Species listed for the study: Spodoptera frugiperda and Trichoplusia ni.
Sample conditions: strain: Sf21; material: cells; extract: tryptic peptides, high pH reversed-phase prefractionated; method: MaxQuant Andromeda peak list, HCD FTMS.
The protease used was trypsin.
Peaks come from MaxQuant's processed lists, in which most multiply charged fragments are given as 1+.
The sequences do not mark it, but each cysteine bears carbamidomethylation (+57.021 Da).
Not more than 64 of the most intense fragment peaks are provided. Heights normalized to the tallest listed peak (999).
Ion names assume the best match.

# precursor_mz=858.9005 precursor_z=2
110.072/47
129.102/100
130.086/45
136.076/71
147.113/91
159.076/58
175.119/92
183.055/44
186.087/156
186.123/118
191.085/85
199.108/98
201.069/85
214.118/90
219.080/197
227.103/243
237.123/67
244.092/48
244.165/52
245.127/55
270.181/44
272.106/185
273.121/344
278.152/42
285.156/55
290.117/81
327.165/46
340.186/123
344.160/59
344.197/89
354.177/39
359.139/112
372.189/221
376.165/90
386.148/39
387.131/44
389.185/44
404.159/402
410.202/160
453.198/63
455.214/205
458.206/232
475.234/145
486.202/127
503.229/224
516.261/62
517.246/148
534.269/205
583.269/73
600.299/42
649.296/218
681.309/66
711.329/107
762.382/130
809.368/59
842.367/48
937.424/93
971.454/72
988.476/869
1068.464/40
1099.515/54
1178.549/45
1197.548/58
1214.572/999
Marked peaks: 1214.572 y10+ | 988.476 y8+ | 404.159 b4+ | 273.121 internal SAN | 227.103 internal PE | 503.229 b5+ | 372.189 internal SANV | 649.296 y5+ | 534.269 y4+ | 455.214 internal PEID | 219.080 b2+ | 272.106 b3-H2O+ | 186.087 internal AN | 517.246 y4-NH3+ | 475.234 a5+ | 762.382 y6+ | 486.202 b5-NH3+ | 340.186 internal PEI | 186.123 internal NV-CO | 711.329 internal PEIDQQ | 129.102 y1-H2O+ | 199.108 internal PE-CO | 147.113 y1+ | 376.165 a4+ | 214.118 internal NV | 191.085 a2+ | 201.069 b2-H2O+ | 290.117 b3+ | 583.269 internal PEIDQ | 971.454 y8-NH3+ | 681.309 internal PEPEID | 453.198 internal PEPE | 516.261 y4-H2O+ | 1197.548 y10-NH3+ | 159.076 internal SA | 285.156 internal ANV | 1099.515 y9-H2O+ | 244.092 internal DQ | 130.086 y1-NH3+ | 389.185 y3-NH3+ | 387.131 b4-NH3+ | 278.152 y2+ | 386.148 b4-H2O+
Best candidate: MSANVPEPEIDQQMK - 99%
PTMs: none | Intensity explained: 82% | Protein match: Atypical kinase COQ8B, mitochondrial isoform X1 (LOC118263292, A0A9R0E769) | Taxon: Spodoptera frugiperda